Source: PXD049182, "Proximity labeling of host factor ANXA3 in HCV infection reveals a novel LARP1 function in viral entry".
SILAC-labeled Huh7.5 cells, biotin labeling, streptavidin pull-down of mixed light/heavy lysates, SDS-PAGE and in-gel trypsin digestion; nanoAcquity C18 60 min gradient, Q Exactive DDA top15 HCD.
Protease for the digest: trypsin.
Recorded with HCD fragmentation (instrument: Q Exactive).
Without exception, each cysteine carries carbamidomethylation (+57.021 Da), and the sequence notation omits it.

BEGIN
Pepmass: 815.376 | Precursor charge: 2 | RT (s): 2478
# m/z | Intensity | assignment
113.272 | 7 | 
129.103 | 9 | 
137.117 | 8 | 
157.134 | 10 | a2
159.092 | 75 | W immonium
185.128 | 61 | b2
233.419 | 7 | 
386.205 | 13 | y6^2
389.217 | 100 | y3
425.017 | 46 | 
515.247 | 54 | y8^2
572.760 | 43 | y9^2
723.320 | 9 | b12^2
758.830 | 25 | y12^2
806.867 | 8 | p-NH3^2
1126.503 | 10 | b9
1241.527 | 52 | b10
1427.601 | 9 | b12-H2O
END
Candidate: IAWDDEETR[Label:13C(6)15N(4)]DGFR[Label:13C(6)15N(4)]
Chance of being right: 99%
Modifications: a heavy SILAC label on R9 and a heavy SILAC label on R13 | Chemical formula: C57[13C]12H100N12[15N]8O25 | Explained intensity: 86% | Backbone bonds with an ion: 8 of 12 | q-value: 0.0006 | Protein match: Propionyl-CoA carboxylase alpha chain, mitochondrial (PCCA, P05165) | Precursor neutral mass: 1628.737 Da | Order not shown by the fragments: W3-D4, T8-R9, G11-F12